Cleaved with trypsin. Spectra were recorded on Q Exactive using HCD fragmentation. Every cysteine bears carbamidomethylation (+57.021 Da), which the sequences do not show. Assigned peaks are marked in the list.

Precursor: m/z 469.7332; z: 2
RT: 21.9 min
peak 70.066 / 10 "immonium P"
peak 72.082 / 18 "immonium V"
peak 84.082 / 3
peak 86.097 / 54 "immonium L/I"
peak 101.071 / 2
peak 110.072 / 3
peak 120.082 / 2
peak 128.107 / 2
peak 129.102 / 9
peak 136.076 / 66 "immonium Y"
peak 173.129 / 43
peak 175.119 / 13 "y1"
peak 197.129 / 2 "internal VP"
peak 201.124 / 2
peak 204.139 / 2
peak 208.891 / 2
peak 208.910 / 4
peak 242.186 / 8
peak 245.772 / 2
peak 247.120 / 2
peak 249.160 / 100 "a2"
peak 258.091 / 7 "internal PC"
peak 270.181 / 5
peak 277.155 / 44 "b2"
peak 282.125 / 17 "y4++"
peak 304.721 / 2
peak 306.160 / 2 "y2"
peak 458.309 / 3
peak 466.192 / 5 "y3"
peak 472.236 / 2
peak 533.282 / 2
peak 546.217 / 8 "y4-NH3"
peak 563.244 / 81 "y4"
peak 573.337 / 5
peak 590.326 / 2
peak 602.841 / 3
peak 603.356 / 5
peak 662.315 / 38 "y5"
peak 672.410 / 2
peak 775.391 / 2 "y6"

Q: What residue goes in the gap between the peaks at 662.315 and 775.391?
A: Gap of 113.076 observed, consistent with residue mass 113.084 for leucine or isoleucine (L/I).

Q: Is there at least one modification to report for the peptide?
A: None.

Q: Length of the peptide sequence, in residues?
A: 7 residues.

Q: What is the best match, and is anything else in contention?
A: YIVPCMR - 0.99

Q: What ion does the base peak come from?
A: That peak, m/z 249.160, is a2: the first 2 residues (YI), charge 1+, minus CO.

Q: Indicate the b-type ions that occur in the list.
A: b2.

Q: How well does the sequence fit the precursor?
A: The m/z calculates to 469.7330, so the error is +0.5 ppm.